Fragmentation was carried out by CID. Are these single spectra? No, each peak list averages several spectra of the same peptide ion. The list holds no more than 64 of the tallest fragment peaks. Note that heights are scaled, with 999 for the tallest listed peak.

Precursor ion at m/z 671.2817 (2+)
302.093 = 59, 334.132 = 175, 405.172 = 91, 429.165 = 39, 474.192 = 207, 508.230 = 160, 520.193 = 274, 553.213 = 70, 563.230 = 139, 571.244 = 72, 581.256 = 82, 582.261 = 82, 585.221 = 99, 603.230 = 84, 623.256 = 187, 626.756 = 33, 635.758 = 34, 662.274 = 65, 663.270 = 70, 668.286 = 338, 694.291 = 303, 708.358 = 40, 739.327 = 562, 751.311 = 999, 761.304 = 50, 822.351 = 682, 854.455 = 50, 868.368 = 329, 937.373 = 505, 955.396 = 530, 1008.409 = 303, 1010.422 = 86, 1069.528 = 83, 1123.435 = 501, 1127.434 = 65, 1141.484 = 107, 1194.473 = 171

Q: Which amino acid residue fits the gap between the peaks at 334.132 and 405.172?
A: They sit 71.040 apart, and that matches alanine (A) (residue mass 71.037).

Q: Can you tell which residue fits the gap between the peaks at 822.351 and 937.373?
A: The residue mass of aspartate (D) is 115.027, which matches the gap of 115.022.

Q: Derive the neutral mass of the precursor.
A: 1340.549 Da, where the mass equals 2 times (m/z − 1.00728).

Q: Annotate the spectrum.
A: 508.230: y4+, 623.256: y5+, 694.291: y6+, 751.311: y7+, 822.351: y8+, 937.373: y9+, 1008.409: y10+, 1123.435: y11+, 1194.473: y12+, 334.132: b3+, 405.172: b4+, 520.193: b5+, 553.213: y11-H2O++, 302.093: int(DAD)

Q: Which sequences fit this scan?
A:
1. FADADAGADMMAR: firm, 99%

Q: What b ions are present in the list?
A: b3, b4 and b5.